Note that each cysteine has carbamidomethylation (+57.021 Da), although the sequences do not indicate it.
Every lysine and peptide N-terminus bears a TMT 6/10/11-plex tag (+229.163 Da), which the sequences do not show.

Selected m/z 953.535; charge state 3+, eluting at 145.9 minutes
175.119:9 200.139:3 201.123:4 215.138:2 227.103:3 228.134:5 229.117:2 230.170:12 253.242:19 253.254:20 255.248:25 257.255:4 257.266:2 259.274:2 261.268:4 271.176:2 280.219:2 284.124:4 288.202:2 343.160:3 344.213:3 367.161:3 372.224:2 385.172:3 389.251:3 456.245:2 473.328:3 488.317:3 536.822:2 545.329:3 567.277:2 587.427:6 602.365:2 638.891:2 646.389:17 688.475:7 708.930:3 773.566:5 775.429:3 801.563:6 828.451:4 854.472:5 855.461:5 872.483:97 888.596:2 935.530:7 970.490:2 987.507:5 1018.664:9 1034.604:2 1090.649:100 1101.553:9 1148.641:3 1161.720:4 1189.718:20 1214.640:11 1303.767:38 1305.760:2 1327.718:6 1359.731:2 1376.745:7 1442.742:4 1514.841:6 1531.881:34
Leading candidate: KTISSDVNLDILNDPEGTVTLR
Estimated confidence: 99%
Could also be: none found
Modified residues: only the fixed ones; Calculated monoisotopic mass: 2857.5802 Da; Share of listed intensity explained: 78%; Cleavages seen: 19 of 21; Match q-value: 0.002; Observed mass: 2857.583 Da; Peptide ends: one end was not made by the enzyme
Ions assigned: 175.119 y1, 288.202 y2, 389.251 y3, 488.317 y4, 646.389 y6, 775.429 y7, 872.483 y8, 987.507 y9, 1101.553 y10, 1214.640 y11, 1327.718 y12, 1442.742 y13, 587.427 b1, 688.475 b2, 801.563 b3, 888.596 b4, 1090.649 b6, 1189.718 b7, 1303.767 b8, 708.930 b9^2, 1531.881 b10, 271.176 y2-NH3, 372.224 y3-NH3, 854.472 y8-H2O, 855.461 y8-NH3, 970.490 y9-NH3, 536.822 b6-H2O^2, 1514.841 b10-NH3, 773.566 a3, 1161.720 a7, 200.139 int NL-CO, 201.123 int IS, 215.138 int TI, 227.103 int PE, 228.134 int NL, 229.117 int LD, 284.124 int PEG, 343.160 int NLD, 385.172 int PEGT, 456.245 int NLDI, 230.170 intact tag

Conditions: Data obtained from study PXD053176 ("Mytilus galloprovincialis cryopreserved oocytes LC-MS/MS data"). The specimen is from Mytilus galloprovincialis. Digestion of the proteins employed trypsin. Note that the instrument was LTQ Orbitrap Elite.